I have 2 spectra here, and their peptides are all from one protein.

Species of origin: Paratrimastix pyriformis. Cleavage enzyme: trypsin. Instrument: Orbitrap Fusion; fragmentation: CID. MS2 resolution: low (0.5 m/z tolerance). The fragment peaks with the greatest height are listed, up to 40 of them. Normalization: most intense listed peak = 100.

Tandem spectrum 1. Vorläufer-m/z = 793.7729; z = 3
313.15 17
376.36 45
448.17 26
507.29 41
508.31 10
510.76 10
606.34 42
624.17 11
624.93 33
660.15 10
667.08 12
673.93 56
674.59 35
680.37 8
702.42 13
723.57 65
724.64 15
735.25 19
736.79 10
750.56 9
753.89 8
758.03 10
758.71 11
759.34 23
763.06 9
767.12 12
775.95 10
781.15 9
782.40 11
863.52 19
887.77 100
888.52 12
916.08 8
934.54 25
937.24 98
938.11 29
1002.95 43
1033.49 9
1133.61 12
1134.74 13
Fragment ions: {"y(1) +K[+229.1629]": 376.36, "y(2) +M": 507.29, "y(3) +V": 606.34, "y(5) +QE": 863.52, "y(6) +A": 934.54, "y(7) +V": 1033.49, "y(11)++": 680.37, "y(12)++ +F": 753.89, "b(7)++": 510.76, "b(8) +L": 1133.61, "b(11)++ +GGV": 673.93, "b(12)++ +V": 723.57, "b(13)++ +A": 759.34, "b(15)++ +QE": 887.77, "b(16)++ +V": 937.24, "b(17)++ +M": 1002.95, "y(10)++ or b(10)++": 624.17, "y(2) 13C": 508.31}
Match: [+229.1629]-LC[+57.0215]PMAAFLGGVVAQEVMK[+229.1629]
Certainty: 0.99

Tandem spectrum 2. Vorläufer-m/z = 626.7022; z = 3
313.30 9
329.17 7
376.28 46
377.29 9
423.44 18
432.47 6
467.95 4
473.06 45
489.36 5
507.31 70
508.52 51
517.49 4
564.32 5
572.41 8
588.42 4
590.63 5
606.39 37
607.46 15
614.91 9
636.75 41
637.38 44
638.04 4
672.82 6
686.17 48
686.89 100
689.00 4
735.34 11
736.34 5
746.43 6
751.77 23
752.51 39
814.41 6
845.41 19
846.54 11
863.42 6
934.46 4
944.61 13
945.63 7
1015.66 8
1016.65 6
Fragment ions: {"y(1) +K[+229.1629]": 376.28, "y(2) +M": 507.31, "y(3) +V": 606.39, "y(4) +E": 735.34, "y(5) +Q": 863.42, "y(5)++": 432.47, "y(6) +A": 934.46, "y(6)++": 467.95, "y(7)++ +V": 517.49, "b(6)": 746.43, "b(7) +V": 845.41, "b(7)++": 423.44, "b(8) +V": 944.61, "b(8)++": 473.06, "b(9) +A": 1015.66, "b(10)++ +Q": 572.41, "b(11)++ +E": 636.75, "b(12)++ +V": 686.89, "b(13)++ +M": 751.77, "y(2)-H2O": 489.36, "y(3)-H2O": 588.42, "y(10)-H2O++": 614.91, "y(1) 13C": 377.29, "y(3) 13C": 607.46, "y(4) 13C": 736.34, "b(7) 13C": 846.54, "b(8) 13C": 945.63, "b(9) 13C": 1016.65}
Match: [+229.1629]-AAFLGGVVAQEVMK[+229.1629]
Certainty: 0.99

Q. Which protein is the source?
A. Ubiquitin-activating enzyme E1 1 (PAPYR_214, A0ABQ8UWM5).

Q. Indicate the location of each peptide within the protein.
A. LCPMAAFLGGVVAQEVMK (412-429), AAFLGGVVAQEVMK (416-429).

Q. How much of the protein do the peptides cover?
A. 18 of the 1119 residues, or 2%.